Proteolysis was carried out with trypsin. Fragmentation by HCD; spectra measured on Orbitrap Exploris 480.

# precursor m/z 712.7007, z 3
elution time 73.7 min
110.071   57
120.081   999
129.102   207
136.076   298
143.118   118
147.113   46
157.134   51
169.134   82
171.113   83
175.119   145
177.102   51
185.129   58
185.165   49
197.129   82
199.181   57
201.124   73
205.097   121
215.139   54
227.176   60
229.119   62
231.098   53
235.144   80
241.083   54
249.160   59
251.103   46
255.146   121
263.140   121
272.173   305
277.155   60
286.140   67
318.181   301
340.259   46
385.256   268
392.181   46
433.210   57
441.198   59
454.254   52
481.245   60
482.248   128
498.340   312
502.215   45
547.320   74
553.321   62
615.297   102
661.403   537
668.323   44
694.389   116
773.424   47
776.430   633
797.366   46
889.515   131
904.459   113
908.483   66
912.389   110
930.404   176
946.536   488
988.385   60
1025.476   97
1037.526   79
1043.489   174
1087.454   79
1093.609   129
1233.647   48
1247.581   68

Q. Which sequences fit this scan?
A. EEGLKEEDLFGLDYLLPR (confident)

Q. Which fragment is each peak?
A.
m/z 120.08: imm F
m/z 776.43: y6+
m/z 661.40: y5+
m/z 946.54: y8+
m/z 498.34: y4+
m/z 272.17: y2+
m/z 318.18: LFG internal
m/z 136.08: imm Y
m/z 385.26: y3+
m/z 930.40: b8+
m/z 1043.49: b9+
m/z 175.12: y1+
m/z 889.52: y7+
m/z 1093.61: y9+
m/z 255.15: y2-NH3+
m/z 205.10: FG internal
m/z 143.12: GL-CO internal
m/z 912.39: b8-H2O+
m/z 1025.48: b9-H2O+
m/z 171.11: GL internal
m/z 201.12: DL-CO internal
m/z 1247.58: b11+
m/z 286.14: GLD internal
m/z 229.12: DL internal
m/z 277.16: YL internal
m/z 227.18: LL internal
m/z 249.16: YL-CO internal
m/z 199.18: LL-CO internal
m/z 433.21: DLFG internal
m/z 241.08: b2-H2O+
m/z 231.10: a2+
m/z 177.10: FG-CO internal
m/z 797.37: b7-H2O+
m/z 392.18: LDY internal
m/z 502.22: KEED internal
m/z 668.32: b6-H2O+

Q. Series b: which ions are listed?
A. b8, b9 and b11.

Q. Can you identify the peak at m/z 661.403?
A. m/z 661.403 is assigned as y5+, that is, the last 5 residues (YLLPR), charge 1+.

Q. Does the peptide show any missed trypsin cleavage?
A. Yes: after K5 (1 in all).

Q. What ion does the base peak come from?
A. That's imm F at m/z 120.081, in other words the immonium ion of phenylalanine.